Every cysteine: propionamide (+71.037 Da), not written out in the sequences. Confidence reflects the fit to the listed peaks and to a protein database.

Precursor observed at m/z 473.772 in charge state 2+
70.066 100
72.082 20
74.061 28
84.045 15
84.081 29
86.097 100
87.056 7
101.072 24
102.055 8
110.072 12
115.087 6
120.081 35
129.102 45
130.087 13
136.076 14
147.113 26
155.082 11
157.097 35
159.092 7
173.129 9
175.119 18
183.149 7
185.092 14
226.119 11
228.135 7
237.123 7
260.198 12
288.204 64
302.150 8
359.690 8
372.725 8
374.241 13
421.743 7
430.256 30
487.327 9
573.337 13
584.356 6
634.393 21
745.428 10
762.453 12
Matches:
#1 SPQFINLK | 99%
Modifications: none; Backbone bonds with an ion: 7 of 7; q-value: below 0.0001; Organism: Homo sapiens; Measured neutral mass: 945.529 Da; Residues the ladder does not order: none
Assigned peaks: 147.113 y1; 260.198 y2; 374.241 y3; 487.327 y4; 634.393 y5; 762.453 y6; 430.256 y7(2+); 185.092 b2; 129.102 y1-18; 130.087 y1-17; 745.428 y6-17; 421.743 y7-17(2+); 157.097 a2; 226.119 internal-PQ; 228.135 internal-IN; 70.066 immonium P; 84.045 immonium Q-17; 84.081 immonium K-17; 86.097 immonium L/I; 87.056 immonium N; 101.072 immonium Q; 120.081 immonium F

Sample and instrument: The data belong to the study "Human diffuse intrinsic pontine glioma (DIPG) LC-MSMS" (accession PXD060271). The sample was prepared from Homo sapiens. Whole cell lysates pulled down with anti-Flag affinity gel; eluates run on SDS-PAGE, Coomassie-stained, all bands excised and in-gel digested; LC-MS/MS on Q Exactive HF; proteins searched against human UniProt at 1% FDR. The proteins had been digested by trypsin. Data were collected with HCD fragmentation on Q Exactive HF.